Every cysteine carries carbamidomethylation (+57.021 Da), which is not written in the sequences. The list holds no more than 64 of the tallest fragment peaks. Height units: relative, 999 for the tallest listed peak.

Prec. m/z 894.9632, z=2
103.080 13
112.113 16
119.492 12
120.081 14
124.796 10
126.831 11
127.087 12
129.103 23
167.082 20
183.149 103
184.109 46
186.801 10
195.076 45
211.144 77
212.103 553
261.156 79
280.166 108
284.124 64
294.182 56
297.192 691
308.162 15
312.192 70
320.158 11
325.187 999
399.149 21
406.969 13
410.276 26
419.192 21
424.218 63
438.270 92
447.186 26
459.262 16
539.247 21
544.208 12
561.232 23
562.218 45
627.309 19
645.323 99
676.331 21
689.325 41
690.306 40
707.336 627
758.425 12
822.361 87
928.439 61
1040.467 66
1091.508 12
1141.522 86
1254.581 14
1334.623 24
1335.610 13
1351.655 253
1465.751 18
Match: (+26)-QGLLPLTFADPADYNK
Reliability: 0.90
Matched intensity: 91% | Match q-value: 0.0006 | Protein: Aconitate hydratase, mitochondrial (ACO2, Q99798) | Location: 702-717 | Protein's organism: Homo sapiens | Neutral mass: 1787.912 Da
Fragment matches: 261.16 y2 | 424.22 y3 | 539.25 y4 | 707.34 y6 | 822.36 y7 | 1040.47 y9 | 1141.52 y10 | 1351.66 y12 | 676.33 y12^2 | 212.10 b2 | 325.19 b3 | 438.27 b4 | 129.10 y1-H2O | 689.33 y6-H2O | 690.31 y6-NH3 | 1334.62 y12-NH3 | 195.08 b2-NH3 | 308.16 b3-NH3 | 127.09 a1 | 184.11 a2 | 297.19 a3 | 410.28 a4 | 183.15 internal LP-CO | 211.14 internal LP | 284.12 internal ADP | 294.18 internal PLT-H2O | 312.19 internal PLT | 320.16 internal TFA | 399.15 internal DPAD | 447.19 internal PADY | 459.26 internal PLTF | 561.23 internal PADYN | 645.32 internal PLTFAD | 120.08 immonium F

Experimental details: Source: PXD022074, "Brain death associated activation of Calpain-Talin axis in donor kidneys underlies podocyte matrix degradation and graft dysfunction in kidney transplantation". The sample analysed here came from Homo sapiens. Experimental condition: run type: fraction series; material: kidney cortex biopsy, pooled; fraction: gel slice 09. The protein sample was treated with trypsin for digestion. Which instrument? Q Exactive HF.